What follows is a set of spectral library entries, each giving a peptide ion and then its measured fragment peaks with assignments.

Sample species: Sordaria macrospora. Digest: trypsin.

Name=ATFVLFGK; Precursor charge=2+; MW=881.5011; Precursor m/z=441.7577
Product m/z	Relative	assignment
72.081	0.078	V immonium
72.412	0.012
74.060	0.113	T immonium
79.091	0.014
82.738	0.012
82.823	0.012
82.872	0.011
83.061	0.104
84.045	0.013
84.081	0.042	K-NH3 immonium
86.097	0.043	L/I immonium
86.836	0.012
100.076	0.452
110.060	0.090
120.081	0.953	F immonium
126.446	0.014
126.468	0.027
127.087	0.213
129.102	0.135	y1-H2O
130.086	0.029	y1-NH3
145.097	0.823	a2
147.113	0.147	y1
155.081	0.067	b2-H2O
173.092	0.500	b2
186.123	0.100	y2-H2O
186.484	0.016
196.876	0.019
196.897	0.034
204.134	0.489	y2
213.159	0.029	internal VL
219.149	0.441	internal FV-CO
221.128	0.252	internal TF-CO
231.112	0.096	internal TF-H2O
233.165	0.080	internal LF-CO
247.143	0.365	internal FV
249.123	0.105	internal TF
257.130	0.026
259.108	0.039
261.160	0.016	internal LF
274.154	0.029
301.787	0.019
301.829	0.103
302.149	0.299	b3-H2O
320.160	0.026	b3
333.195	0.020	y3-H2O
348.190	0.026	internal TFV
351.202	0.799	y3
355.714	0.034	y6++
360.228	0.238	internal FVL
417.248	0.017	internal VLFG
419.226	0.024	b4
424.830	0.024
464.286	1.000	y4
563.356	0.685	y5
710.424	0.616	y6
811.463	0.039
Confidence: 0.99

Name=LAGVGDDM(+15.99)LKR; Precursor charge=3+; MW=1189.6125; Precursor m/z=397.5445
Product m/z	Relative	assignment
84.081	0.011	K-NH3 immonium
86.097	1.000	L/I immonium
88.040	0.011	D immonium
126.456	0.017
126.477	0.013
129.066	0.012	internal AG
129.102	0.588	internal GV-CO
134.045	0.039
157.097	0.158	internal GV
157.134	0.427	a2
173.055	0.015	internal GD
175.119	0.147	y1
183.112	0.018
185.128	0.212	b2
187.143	0.011
196.955	0.021
214.118	0.014	internal GVG
228.133	0.013	internal AGV
242.150	0.048	b3
282.169	0.014	y4++
288.080	0.012	internal GDD
303.213	0.056	y2
307.684	0.027	y5-CH4SO++
339.683	0.052	y5++
365.197	0.011
393.708	0.135	y7-CH4SO++
416.296	0.047	y3
425.707	0.207	y7++
443.242	0.037	y8-CH4SO++
454.232	0.033
471.753	0.093	y9-CH4SO++
475.245	0.059	y8++
486.237	0.042
499.337	0.060	y4-CH4SO
503.754	0.116	y9++
518.002	0.010
539.272	0.086	y10++
563.331	0.051	y4
614.362	0.107	y5-CH4SO
654.216	0.010
678.360	0.086	y5
729.384	0.046	y6-CH4SO
759.840	0.013
786.408	0.471	y7-CH4SO
793.379	0.052	y6
832.388	0.022
850.407	0.490	y7
949.474	0.013	y8
1013.542	0.101	y10-CH4SO
Confidence: 0.99